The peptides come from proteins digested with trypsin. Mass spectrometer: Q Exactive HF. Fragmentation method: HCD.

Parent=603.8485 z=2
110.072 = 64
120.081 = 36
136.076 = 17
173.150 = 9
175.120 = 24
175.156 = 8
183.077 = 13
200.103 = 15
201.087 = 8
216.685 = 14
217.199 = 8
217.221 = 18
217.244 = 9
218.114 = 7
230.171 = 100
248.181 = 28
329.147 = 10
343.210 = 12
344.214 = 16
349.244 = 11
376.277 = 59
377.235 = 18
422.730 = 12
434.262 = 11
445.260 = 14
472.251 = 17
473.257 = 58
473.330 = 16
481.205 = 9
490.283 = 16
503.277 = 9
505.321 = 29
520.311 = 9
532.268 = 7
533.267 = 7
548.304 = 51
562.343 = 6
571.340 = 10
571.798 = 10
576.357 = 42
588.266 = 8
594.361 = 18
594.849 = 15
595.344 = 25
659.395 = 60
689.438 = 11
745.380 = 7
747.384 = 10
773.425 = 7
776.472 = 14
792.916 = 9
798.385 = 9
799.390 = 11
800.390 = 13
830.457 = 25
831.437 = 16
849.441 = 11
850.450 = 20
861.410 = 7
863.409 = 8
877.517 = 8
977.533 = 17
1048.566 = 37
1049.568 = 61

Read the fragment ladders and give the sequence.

In neutral form, the 2+ precursor at m/z 603.8485 has a mass of 1205.682 Da.

y ladder as read from the C-terminus, with water plus a proton (19.018) as the base:
y1 376.277: +357.259 = K(+229.16)
y2 505.321: +129.044 = E
y3 562.343: +57.022 = G
y4 659.395: +97.052 = P
y5 773.425: +114.030 = N
y6 830.457: +57.032 = G
End of the y ladder to MH+: 376.23 = F with the terminal +229.16

Reading the b ions from the N-terminus, with a proton (1.007) as the start:
b1 377.235: +376.228 = F with the terminal +229.16
b2 434.262: +57.027 = G
b3 548.304: +114.042 = N

Record: peptide (+229.16)-FGNPGEK(+229.16), matched; mass 1205.681 Da, calculated.

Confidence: 0.99
Interpreted peaks:
m/z 376.277: y_1
m/z 505.321: y_2
m/z 562.343: y_3
m/z 659.395: y_4
m/z 773.425: y_5
m/z 830.457: y_6
m/z 377.235: b_1
m/z 434.262: b_2
m/z 548.304: b_3
m/z 349.244: a_1
m/z 520.311: a_3
m/z 594.849: precursor-18^2
m/z 595.344: precursor-17^2
m/z 120.081: F immonium
m/z 230.171: cleaved tag